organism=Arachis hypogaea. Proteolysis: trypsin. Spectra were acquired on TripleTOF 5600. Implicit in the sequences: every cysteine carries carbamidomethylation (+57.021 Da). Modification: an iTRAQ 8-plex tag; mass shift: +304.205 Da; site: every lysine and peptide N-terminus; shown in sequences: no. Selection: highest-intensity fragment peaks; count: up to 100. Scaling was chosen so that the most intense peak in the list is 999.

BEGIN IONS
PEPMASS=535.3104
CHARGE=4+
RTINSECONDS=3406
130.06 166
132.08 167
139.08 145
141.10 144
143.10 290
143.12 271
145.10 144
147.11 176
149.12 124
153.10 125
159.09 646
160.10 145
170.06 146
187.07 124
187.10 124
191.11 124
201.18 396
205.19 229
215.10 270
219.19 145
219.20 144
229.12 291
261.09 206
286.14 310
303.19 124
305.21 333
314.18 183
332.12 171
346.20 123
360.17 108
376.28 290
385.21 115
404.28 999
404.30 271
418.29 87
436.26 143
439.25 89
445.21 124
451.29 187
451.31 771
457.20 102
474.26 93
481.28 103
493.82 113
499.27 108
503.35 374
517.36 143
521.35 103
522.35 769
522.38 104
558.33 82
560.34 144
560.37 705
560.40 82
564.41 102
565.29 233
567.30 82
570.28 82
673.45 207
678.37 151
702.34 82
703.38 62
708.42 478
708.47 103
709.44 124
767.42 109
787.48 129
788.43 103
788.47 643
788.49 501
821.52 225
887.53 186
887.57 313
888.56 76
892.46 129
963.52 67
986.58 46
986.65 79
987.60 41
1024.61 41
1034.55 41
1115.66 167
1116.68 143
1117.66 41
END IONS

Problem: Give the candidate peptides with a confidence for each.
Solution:
1. VVGIDVVEMALWAK, probability 99%

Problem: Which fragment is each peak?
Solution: 404.28: b1; 451.31: y1; 522.35: y2; 560.37: b3; 159.09: Imm-W; 788.47: b5; 708.42: y3; 503.35: b2; 305.21: intact tag; 887.57: b6; 286.14: internal GID; 376.28: a1; 821.52: y4; 673.45: b4; 332.12: internal EMA; 1115.66: b8; 160.10: Imm-W isotope; 445.21: internal EMAL; 346.20: y3-NH3 2+; 888.56: b6 isotope; 986.58: b7

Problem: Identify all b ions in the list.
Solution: b1, b2, b3, b4, b5, b6, b7 and b8.

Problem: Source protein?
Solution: Exocyst complex component Sec3 PIP2-binding N-terminal domain-containing protein (Ahy_A02g010097, A0A445EJ22), residues 154 to 167 (other genes whose proteins hold it: 1).

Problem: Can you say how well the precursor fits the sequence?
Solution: m/z calculated: 535.3180. Resulting error: -14.3 ppm.

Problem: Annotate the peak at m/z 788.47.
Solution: The ion b5 accounts for m/z 788.47: the first 5 residues (VVGID), charge 1+.